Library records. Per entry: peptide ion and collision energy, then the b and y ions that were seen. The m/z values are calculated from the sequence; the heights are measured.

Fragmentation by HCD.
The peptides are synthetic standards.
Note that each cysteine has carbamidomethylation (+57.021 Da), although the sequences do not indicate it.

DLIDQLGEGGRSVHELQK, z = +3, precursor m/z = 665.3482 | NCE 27
229.118 270 b2
275.171 20 y2
342.202 60 b3
388.255 20 y3
457.229 20 b4
517.298 10 y4
555.804 40 y10 2+
585.288 20 b5
620.326 30 y11 2+
648.836 340 y12 2+
654.357 20 y5
698.372 20 b6
705.378 210 y13 2+
769.408 240 y14 2+
826.921 999 y15 2+
883.463 579 y16 2+

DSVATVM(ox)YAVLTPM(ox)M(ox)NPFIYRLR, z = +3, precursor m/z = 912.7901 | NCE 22
175.119 40 y1
302.135 160 b3
373.172 140 b4
474.219 90 b5
573.288 30 b6
720.323 40 b7
735.373 190 y11 2+
785.897 310 y12 2+
842.439 340 y13 2+
883.387 50 b8
891.973 280 y14 2+
927.492 390 y15 2+
1009.024 529 y16 2+
1082.541 999 y17 2+
1132.075 539 y18 2+
1182.599 709 y19 2+
1218.118 579 y20 2+
1267.624 70 b12

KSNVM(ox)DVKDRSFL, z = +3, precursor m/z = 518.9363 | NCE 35
132.102 140 y1
216.134 30 b2
279.170 30 y2
288.644 40 b5 2+
330.177 30 b3
383.216 320 y6 2+
429.246 140 b4
432.751 999 y7 2+
490.264 40 y8 2+
522.303 160 y4
563.782 180 y9 2+
576.281 20 b5
613.316 170 y10 2+
637.330 749 y5
670.337 190 y11 2+
691.308 410 b6
713.853 749 y12 2+
765.425 779 y6
790.376 40 b7
864.494 140 y7
979.521 220 y8
1126.556 70 y9
1225.625 20 y10

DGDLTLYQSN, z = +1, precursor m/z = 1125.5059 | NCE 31
133.061 256 y1
173.056 77 b2
220.093 128 y2
288.083 819 b3
348.151 359 y3
401.167 615 b4
502.214 999 b5
511.215 307 y4
615.298 692 b6
778.362 435 b7

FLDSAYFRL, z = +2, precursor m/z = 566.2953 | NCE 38
261.160 110 b2
288.203 30 y2
376.187 40 b3
435.271 60 y3
598.335 160 y4
669.372 130 y5
756.404 529 y6
871.431 999 y7
984.515 160 y8

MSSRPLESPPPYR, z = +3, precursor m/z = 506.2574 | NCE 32
175.119 80 y1
219.080 30 b2
266.648 120 y4 2+
315.174 220 y5 2+
401.200 30 b7 2+
435.235 160 y3
444.716 20 b8 2+
462.213 50 b4
493.242 40 b9 2+
532.288 539 y4
606.330 20 y10 2+
629.341 300 y5
649.846 270 y11 2+
672.350 50 b6
693.362 999 y12 2+
716.373 140 y6
801.392 160 b7
845.415 30 y7
888.424 220 b8
1055.552 60 y9